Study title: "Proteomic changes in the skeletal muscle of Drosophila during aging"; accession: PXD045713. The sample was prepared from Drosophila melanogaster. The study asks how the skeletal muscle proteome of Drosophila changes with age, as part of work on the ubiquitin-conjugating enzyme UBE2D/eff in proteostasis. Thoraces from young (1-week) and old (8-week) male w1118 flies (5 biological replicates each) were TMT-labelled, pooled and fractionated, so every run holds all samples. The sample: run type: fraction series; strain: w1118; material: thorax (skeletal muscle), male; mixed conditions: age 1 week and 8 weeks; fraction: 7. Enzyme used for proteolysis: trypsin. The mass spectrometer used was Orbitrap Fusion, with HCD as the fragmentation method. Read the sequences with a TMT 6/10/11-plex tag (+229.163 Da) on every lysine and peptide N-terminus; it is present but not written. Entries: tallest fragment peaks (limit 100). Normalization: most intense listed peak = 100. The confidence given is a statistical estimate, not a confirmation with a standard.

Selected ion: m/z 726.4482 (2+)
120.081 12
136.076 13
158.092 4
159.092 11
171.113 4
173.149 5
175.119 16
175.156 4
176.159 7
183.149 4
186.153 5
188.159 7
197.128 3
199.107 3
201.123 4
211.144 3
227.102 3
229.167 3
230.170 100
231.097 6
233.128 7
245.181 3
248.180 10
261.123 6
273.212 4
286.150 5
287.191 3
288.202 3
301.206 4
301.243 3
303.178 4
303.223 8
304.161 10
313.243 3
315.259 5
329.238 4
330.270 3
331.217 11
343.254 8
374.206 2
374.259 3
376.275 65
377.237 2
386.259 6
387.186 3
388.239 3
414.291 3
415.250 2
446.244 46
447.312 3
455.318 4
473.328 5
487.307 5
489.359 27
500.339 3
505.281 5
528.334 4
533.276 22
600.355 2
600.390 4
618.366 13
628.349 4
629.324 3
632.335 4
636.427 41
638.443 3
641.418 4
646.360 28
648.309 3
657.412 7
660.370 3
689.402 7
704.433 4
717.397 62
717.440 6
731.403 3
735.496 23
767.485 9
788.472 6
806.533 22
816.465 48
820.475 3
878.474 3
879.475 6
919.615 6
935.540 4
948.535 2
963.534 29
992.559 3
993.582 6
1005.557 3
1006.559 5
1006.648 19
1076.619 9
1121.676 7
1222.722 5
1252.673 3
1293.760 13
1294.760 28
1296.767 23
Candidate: TDSLAVFLK (confidence 99%)
Mods: only the fixed ones
Calculated monoisotopic mass: 1450.8801 Da
Precursor error: +1.2 ppm
Intensity explained: 63%
Backbone bonds with an ion: 8 of 8
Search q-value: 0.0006
Precursor neutral mass: 1450.882 Da
Peak identities: 120.081 (imm(F)) | 171.113 (int AV) | 201.123 (int SL) | 230.170 (whole tag) | 303.223 (a1) | 331.217 (b1) | 376.275 (y1) | 387.186 (int DSLA) | 446.244 (b2) | 489.359 (y2) | 505.281 (a3) | 533.276 (b3) | 618.366 (a4) | 628.349 (b4-18) | 636.427 (y3) | 646.360 (b4) | 689.402 (a5) | 717.397 (b5) | 717.440 (precursor-18^2) | 735.496 (y4) | 788.472 (a6) | 806.533 (y5) | 816.465 (b6) | 919.615 (y6) | 935.540 (a7) | 963.534 (b7) | 1006.648 (y7) | 1076.619 (b8) | 1121.676 (y8)